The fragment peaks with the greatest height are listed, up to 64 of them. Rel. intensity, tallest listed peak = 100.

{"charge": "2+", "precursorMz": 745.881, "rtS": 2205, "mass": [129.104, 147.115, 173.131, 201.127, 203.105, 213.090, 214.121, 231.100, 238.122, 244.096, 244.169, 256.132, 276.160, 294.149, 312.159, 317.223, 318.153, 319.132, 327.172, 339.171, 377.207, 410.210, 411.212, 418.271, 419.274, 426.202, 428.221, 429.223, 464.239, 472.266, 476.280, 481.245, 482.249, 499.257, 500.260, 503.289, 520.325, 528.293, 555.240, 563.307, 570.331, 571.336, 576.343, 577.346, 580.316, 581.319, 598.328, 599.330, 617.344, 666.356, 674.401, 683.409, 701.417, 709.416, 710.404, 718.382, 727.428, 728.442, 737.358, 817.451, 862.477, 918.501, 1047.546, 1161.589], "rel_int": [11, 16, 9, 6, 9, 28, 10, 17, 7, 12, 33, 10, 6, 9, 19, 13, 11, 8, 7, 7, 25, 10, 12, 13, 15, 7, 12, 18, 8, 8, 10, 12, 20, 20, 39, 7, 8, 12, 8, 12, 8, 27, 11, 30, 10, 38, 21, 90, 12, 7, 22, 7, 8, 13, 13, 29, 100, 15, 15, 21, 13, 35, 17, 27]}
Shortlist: {"ETVNETVNQVTEK": "99%"}
Modified residues: none
Formula: C61H103N17O26
Monoisotopic mass: 1489.7260 Da
Source protein: YvlB/LiaX N-terminal domain-containing protein (RAK27_08825, A0AAW9JT34)
Position in protein: 52-64
Taxon: Carnobacterium maltaromaticum
Labelled peaks:
147.12,y_1
276.16,y_2
377.21,y_3
476.28,y_4
718.38,y_6
817.45,y_7
918.50,y_8
1047.55,y_9
1161.59,y_10
231.10,b_2
129.10,y_1-H2O
213.09,b_2-H2O
312.16,b_3-H2O
426.20,b_4-H2O
203.11,a_2

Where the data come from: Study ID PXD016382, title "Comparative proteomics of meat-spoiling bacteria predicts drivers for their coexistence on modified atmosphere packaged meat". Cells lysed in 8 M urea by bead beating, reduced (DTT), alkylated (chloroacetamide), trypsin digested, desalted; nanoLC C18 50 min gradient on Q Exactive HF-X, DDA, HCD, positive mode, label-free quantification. Sample conditions: material: bacterial cells; medium: meat simulation medium; time: exponential growth phase. Digestion was done with trypsin. The instrument was Q Exactive HF-X, and the fragmentation method was HCD.